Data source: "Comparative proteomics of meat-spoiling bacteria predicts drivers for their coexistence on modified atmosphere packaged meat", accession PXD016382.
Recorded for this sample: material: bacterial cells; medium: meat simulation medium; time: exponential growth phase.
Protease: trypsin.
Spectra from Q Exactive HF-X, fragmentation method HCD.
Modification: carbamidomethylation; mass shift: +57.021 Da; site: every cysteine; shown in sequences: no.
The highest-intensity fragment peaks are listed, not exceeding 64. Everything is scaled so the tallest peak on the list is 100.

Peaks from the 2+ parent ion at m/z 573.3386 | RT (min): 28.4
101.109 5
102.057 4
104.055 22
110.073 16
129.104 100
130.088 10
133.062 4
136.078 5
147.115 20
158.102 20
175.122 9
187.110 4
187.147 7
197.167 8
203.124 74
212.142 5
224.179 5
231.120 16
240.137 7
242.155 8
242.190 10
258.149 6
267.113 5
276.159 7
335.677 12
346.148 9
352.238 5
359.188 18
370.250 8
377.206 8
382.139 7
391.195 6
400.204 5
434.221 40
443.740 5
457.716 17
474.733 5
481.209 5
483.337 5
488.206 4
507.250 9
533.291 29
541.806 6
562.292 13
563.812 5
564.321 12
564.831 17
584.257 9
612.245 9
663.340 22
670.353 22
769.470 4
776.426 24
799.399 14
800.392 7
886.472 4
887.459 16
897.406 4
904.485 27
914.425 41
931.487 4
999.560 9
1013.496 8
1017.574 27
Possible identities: {"KLQLTGQTEK": 0.99}
PTMs: none
Elemental formula: C49H88N14O17
Calculated mass: 1144.6452 Da
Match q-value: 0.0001
Order not fixed by the main ion series: G6-Q7
What each peak is: 147.115 y1; 276.159 y2; 377.206 y3; 562.292 y5; 663.340 y6; 776.426 y7; 904.485 y8; 1017.574 y9; 242.190 b2; 370.250 b3; 483.337 b4; 769.470 b7; 999.560 b9; 129.104 y1-H2O; 130.088 y1-NH3; 258.149 y2-H2O; 886.472 y8-H2O; 887.459 y8-NH3; 443.740 y8-H2O 2+; 224.179 b2-H2O; 352.238 b3-H2O; 101.109 a1; 564.831 precursor-NH3 2+; 102.057 imm. E